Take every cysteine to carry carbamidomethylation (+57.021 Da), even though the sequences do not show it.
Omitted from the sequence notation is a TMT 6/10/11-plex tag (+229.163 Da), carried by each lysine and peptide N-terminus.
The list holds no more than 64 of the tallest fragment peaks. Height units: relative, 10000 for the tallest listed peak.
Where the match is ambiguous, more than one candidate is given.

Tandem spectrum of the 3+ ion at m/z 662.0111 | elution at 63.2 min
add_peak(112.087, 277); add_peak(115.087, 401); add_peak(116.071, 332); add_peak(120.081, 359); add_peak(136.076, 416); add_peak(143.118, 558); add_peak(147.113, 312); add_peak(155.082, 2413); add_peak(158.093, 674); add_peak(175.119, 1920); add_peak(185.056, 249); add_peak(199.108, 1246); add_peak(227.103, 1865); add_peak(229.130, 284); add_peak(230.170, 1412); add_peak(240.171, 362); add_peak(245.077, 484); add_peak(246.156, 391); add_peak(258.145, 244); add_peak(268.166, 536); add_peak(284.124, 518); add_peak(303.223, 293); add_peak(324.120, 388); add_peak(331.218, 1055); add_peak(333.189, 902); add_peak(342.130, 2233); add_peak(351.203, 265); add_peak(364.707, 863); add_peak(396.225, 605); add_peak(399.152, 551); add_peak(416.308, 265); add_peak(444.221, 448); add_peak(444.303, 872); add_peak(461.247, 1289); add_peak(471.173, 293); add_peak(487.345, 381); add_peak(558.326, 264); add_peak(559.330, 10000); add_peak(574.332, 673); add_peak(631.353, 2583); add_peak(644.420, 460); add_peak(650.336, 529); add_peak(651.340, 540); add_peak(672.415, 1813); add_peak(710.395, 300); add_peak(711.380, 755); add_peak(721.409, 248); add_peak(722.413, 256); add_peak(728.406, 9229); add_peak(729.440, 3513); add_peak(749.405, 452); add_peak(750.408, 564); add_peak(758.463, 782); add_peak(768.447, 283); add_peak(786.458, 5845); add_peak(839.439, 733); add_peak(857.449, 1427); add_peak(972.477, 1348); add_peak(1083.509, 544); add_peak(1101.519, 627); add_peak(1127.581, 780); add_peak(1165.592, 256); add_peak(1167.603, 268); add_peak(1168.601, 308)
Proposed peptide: TLDIGGPEDEPGIQSAR - 99%
Elemental formula: C81[13C]4H139N22[15N]O31 | Calculated mass: 1983.0112 Da | Precursor error: +0.1 ppm | Intensity explained: 89% | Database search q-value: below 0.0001 | Order taken from the database: none
Peak identities:
- R-NH3 immonium, 112.087
- internal GP, 155.082
- y1-NH3+, 158.093
- y1+, 175.119
- internal PE-CO, 199.108
- internal PE, 227.103
- y2-NH3+, 229.130
- tag ion, 230.170
- internal ED, 245.077
- y2+, 246.156
- internal PGI, 268.166
- internal GPE, 284.124
- a1+, 303.223
- internal PED-H2O, 324.120
- b1+, 331.218
- y3+, 333.189
- internal PED, 342.130
- y7++, 364.707
- internal PGIQ, 396.225
- internal GPED, 399.152
- a2+, 416.308
- y4-NH3+, 444.221
- b2+, 444.303
- y4+, 461.247
- internal PEDE, 471.173
- b3+, 559.330
- y5+, 574.332
- y6+, 631.353
- a4+, 644.420
- b4+, 672.415
- y7-H2O+, 710.395
- y7-NH3+, 711.380
- y7+, 728.406
- b5+, 729.440
- a6+, 758.463
- b6-H2O+, 768.447
- b6+, 786.458
- y8-H2O+, 839.439
- y8+, 857.449
- y9+, 972.477
- y10-H2O+, 1083.509
- y10+, 1101.519
- b9+, 1127.581

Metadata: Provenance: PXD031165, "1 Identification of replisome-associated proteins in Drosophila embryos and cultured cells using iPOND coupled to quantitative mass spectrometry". The material is from Drosophila melanogaster. Recorded for this sample: extract: iPOND streptavidin pull-down of EdU-labelled nascent chromatin; multiplexed conditions: EdU pulse and thymidine chase replicates. The proteins underwent trypsin digestion. Which fragmentation method? HCD.